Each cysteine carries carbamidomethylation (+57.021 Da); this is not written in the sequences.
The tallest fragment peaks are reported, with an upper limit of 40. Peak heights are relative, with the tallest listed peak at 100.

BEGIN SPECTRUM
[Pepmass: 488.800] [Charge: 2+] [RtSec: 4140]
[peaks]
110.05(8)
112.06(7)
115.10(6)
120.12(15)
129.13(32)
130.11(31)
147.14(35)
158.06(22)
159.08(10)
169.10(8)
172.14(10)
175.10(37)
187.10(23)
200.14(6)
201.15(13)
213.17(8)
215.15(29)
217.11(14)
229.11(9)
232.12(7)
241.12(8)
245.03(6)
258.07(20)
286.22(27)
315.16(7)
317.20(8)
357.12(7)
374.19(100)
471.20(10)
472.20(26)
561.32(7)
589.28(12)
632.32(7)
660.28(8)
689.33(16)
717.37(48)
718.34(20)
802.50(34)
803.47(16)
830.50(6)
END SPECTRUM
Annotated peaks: 147.14 -> y1 +K, 317.20 -> y3 +GL, 258.07 -> b2 +TR, 589.28 -> b5 +LAF, 660.28 -> b6 +A, 717.37 -> b7 +G, 830.50 -> b8 +L, 129.13 -> y1-H2O, 241.12 -> b2-NH3, 561.32 -> a5, 632.32 -> a6, 689.33 -> a7, 120.12 -> imm F, 718.34 -> b7 isotope
Interpretation: TRLAFAGLK
Conf.: almost certain
Elemental formula: C45H77N13O11
Monoisotopic mass: 975.5866 Da
Matched intensity: 34%
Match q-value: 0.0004

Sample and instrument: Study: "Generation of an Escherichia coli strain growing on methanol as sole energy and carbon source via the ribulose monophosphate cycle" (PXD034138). Sample species: Escherichia coli. The sample: material: cells. The sample was digested using trypsin. Analysis was carried out on Orbitrap Fusion Lumos. Fragment tolerance: 0.5 m/z.